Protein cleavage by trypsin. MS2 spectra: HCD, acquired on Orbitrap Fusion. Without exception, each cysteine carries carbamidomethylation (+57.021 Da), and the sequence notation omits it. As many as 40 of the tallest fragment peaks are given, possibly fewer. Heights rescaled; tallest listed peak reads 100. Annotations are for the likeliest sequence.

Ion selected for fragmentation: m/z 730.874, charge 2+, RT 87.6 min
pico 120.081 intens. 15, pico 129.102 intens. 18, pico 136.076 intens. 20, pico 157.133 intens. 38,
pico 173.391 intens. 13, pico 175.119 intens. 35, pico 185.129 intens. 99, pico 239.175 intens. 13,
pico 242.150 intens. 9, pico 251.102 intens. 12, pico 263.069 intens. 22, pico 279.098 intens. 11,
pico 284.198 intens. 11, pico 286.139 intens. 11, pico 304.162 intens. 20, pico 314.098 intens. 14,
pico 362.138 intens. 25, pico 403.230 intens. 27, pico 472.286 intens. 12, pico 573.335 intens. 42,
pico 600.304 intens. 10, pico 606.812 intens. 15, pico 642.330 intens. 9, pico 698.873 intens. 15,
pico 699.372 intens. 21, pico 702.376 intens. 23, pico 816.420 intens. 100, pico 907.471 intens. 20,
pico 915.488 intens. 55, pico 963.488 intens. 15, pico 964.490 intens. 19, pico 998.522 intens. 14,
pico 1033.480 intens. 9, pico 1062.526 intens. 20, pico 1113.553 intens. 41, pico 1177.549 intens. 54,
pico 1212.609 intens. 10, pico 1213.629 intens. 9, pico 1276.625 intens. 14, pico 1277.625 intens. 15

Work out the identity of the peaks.
a2 at 157.133 | y1 at 175.119 | b2 at 185.129 | internal-DM(ox) at 263.069 | b3 at 284.198 | internal-AVD at 286.139 | y2 at 304.162 | internal-VDM(ox) at 362.138 | y3 at 403.230 | y5 at 573.335 | precursor-CH4SO++ at 698.873 | precursor-CH4SO++ M+1 at 699.372 | y6 at 702.376 | y7 at 816.420 | y8 at 915.488 | y9-CH4SO at 998.522 | y9 at 1062.526 | y10-CH4SO at 1113.553 | y10 at 1177.549 | y11 at 1276.625 | y11 M+1 at 1277.625

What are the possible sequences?
IAVDM(ox)VNEGLVER - 99%

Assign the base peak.
For m/z 816.420, the assignment is y7: the last 7 residues (NEGLVER), charge 1+.

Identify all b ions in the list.
b2 and b3.